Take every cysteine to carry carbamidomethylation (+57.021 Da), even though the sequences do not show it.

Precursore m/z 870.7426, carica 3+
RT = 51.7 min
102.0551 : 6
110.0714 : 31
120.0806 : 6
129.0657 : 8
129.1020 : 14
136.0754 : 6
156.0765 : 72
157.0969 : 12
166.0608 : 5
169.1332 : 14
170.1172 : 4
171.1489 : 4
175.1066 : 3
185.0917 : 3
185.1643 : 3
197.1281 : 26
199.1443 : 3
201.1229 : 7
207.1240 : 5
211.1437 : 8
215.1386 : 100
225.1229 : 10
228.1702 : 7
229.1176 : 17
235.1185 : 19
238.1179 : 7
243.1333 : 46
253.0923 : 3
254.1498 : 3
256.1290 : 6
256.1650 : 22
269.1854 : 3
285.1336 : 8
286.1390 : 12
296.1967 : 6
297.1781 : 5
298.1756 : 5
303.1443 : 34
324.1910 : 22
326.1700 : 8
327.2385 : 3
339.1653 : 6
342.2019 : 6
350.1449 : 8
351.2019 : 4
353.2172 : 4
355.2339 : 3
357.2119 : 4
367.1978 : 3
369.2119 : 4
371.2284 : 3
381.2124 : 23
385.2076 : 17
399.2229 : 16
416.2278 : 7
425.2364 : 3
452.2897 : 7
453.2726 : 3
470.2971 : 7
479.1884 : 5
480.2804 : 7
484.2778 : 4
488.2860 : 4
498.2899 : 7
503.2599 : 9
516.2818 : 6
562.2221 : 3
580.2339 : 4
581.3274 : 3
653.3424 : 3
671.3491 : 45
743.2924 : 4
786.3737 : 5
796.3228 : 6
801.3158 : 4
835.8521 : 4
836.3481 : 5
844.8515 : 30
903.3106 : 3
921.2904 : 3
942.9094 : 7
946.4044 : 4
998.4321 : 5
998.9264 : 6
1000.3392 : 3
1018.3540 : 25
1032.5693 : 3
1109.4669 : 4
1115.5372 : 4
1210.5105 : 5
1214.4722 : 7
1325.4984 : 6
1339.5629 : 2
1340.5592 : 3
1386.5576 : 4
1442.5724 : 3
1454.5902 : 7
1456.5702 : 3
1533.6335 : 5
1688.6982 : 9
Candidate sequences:
1) EIVGVVEPVPHDETYCDPASLFH - 99%
Mods: only the fixed ones | Elemental formula: C117H172N28O38S | Calculated monoisotopic mass: 2609.2108 Da | Intensity explained: 81% | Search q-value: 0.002 | From protein: Angiotensin-converting enzyme 2 (ACE2, Q9BYF1) | Protein positions: 483-505 | Species: Homo sapiens
Assigned peaks: 215.1386 a2; 156.0765 y1; 243.1333 b2; 671.3491 y6; 303.1443 y2; 110.0714 Imm-H; 844.8515 y14++; 197.1281 int(PV); 381.2124 b4-H2O; 256.1650 int(VGV); 324.1910 b3-H2O; 235.1185 int(PH); 385.2076 int(GVVE); 229.1176 int(VE); 399.2229 b4; 169.1332 int(PV-CO); 129.1020 int(VG-CO); 157.0969 int(VG); 225.1229 b2-H2O; 1688.6982 y14; 503.2599 y4; 350.1449 int(PHD); 285.1336 y2-H2O; 326.1700 int(VEP); 470.2971 a5; 1454.5902 y12; 498.2899 b5; 238.1179 int(PAS-H2O); 416.2278 y3; 942.9094 y16++; 480.2804 b5-H2O; 201.1229 int(SL); 120.0806 Imm-F; 998.9264 y17-H2O++ isotope; 516.2818 int(PASLF); 102.0551 a1; 256.1290 int(PAS); 342.2019 b3; 796.3228 y13++; 136.0754 Imm-Y; 207.1240 int(PH-CO); 479.1884 int(PHDE); 786.3737 y7; 1210.5105 y10; 836.3481 y14-H2O++ isotope; 998.4321 y17-H2O++; 369.2119 int(PASL); 580.2339 int(PHDET); 743.2924 int(PHDETY); 1109.4669 y9; 835.8521 y14-H2O++; 171.1489 int(VV-CO); 946.4044 y8; 653.3424 y6-H2O; 1340.5592 y11 isotope; 199.1443 int(VV); 355.2339 int(VGVV); 253.0923 int(HD); 371.2284 a4; 425.2364 int(VVEP); 1339.5629 y11

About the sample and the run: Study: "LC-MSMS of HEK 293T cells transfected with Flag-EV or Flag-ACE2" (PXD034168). The sample originates from Homo sapiens. Proteins were cut into peptides with trypsin. How were the spectra acquired? On Q Exactive HF, using HCD.